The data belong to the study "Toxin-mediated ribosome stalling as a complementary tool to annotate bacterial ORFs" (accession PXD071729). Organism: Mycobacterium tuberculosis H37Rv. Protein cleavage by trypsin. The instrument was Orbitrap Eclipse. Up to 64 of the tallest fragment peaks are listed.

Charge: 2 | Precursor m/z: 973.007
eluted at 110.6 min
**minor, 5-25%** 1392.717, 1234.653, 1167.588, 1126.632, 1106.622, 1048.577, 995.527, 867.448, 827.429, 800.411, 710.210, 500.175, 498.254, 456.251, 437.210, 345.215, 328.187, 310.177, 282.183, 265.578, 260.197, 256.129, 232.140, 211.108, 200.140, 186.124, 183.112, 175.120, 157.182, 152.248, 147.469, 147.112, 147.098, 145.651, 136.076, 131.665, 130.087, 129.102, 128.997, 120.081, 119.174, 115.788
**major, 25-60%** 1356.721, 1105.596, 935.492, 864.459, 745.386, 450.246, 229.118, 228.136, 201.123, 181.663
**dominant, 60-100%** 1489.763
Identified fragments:
ion	m/z
y1 +R	175.120
y2 +G	232.140
y4 +AF	450.246
y8	864.459
y9 +A	935.492
y10 +L	1048.577
y11 +G	1105.596
y12 +E	1234.653
y14 +GT	1392.717
y15 +P	1489.763
y15 2+	745.386
b2 +EV	229.118
b3 +V	328.187
b4 +Q	456.251
y16-H2O 2+	800.411
b2-H2O	211.108
b3-H2O	310.177
a2	201.123
internal VQ-CO	200.140
internal VQ	228.136
internal PGT	256.129
F immonium	120.081
Matches:
1. EVVQPGTEGLASLVDAFGR, probability 99%
Elemental formula: C85H137N23O29
Theoretical neutral mass: 1943.9953 Da
Share of listed intensity explained: 59%
Bonds covered: 12 of 18
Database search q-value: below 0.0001
Source protein: Dephospho-CoA kinase (coaE, P9WPA3)
Protein's organism: Mycobacterium tuberculosis
Measured neutral mass: 1943.999 Da